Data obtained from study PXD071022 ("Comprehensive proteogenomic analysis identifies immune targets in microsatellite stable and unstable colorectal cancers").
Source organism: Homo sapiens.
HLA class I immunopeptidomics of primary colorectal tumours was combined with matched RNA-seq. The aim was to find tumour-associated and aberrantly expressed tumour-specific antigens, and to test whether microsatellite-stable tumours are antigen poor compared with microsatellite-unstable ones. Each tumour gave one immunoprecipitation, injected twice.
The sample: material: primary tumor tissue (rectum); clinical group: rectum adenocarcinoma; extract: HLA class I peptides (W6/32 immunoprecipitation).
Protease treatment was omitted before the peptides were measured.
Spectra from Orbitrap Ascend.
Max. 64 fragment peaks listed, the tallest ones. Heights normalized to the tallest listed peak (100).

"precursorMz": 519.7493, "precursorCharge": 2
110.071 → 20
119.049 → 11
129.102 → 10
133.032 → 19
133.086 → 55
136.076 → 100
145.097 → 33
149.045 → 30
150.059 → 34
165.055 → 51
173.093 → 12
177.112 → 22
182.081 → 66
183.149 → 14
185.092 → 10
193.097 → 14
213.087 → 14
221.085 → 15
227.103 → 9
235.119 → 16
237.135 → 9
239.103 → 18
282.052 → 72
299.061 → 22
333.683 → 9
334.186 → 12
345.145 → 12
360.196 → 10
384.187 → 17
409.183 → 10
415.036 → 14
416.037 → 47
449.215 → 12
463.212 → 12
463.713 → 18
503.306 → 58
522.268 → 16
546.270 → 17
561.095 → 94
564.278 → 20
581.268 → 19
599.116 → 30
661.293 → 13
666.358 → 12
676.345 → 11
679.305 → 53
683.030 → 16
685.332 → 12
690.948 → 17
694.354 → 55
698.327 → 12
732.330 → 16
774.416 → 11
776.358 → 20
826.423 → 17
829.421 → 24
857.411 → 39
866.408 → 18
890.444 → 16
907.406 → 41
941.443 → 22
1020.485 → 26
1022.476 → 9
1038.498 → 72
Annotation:
- 150.06: y1
- 360.20: y3
- 213.09: b2
- 449.22: b4
- 679.31: b6
- 776.36: b7
- 661.29: b6-H2O
- 185.09: a2
- 1038.50: precursor
- 110.07: Imm-H
Best candidate: DPHVTEPLM - 0.90
Mods: none
Monoisotopic mass: 1037.4852 Da
Mass error: -1.1 ppm
Matched intensity: 16%
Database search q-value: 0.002
Source protein: Anion exchange protein 2 (SLC4A2, P04920)
Observed mass: 1037.484 Da
Order not fixed by the main ion series: D1-P2, H3-V4, T5-E6